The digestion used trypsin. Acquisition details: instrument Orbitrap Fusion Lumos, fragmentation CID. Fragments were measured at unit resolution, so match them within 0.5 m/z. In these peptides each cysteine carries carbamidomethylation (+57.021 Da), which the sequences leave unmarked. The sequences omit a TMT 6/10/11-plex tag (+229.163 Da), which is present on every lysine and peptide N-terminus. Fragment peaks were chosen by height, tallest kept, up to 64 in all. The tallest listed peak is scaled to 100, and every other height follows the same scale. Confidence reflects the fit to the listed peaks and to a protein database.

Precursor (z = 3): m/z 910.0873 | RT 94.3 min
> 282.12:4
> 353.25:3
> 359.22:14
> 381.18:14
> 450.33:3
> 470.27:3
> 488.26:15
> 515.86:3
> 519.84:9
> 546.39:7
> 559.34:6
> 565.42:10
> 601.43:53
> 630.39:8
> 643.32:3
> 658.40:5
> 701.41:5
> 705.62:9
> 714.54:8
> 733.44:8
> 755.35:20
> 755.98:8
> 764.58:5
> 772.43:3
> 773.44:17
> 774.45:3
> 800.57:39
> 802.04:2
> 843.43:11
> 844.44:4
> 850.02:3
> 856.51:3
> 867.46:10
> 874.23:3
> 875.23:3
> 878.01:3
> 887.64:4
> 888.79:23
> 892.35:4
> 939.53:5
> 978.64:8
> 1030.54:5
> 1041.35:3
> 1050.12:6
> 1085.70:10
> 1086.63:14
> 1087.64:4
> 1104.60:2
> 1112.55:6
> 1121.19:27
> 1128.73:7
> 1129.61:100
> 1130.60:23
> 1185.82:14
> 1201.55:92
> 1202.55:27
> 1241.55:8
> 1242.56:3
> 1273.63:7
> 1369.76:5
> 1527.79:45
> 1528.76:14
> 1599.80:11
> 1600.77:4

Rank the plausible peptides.
1. QTAQDPCVPDSVPGCDAAAAEPSR [near certain]

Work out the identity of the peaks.
359.22 is y3; 488.26 is y4; 559.34 is y5; 630.39 is y6; 701.41 is y7; 772.43 is y8; 1104.60 is y11; 1201.55 is y12; 601.43 is y12++; 1599.80 is y16; 800.57 is y16++; 850.02 is y17++; 978.64 is y19++; 658.40 is b4; 773.44 is b5; 1030.54 is b7; 1129.61 is b8; 565.42 is b8++; 1527.79 is b12; 764.58 is b12++; 1050.12 is b18++; 1085.70 is b19++; 1121.19 is b20++; 1185.82 is b21++; 470.27 is y4-H2O; 774.45 is b5 iso1; 1130.60 is b8 iso1; 1202.55 is y12 iso1; 1528.76 is b12 iso1; 1600.77 is y16 iso1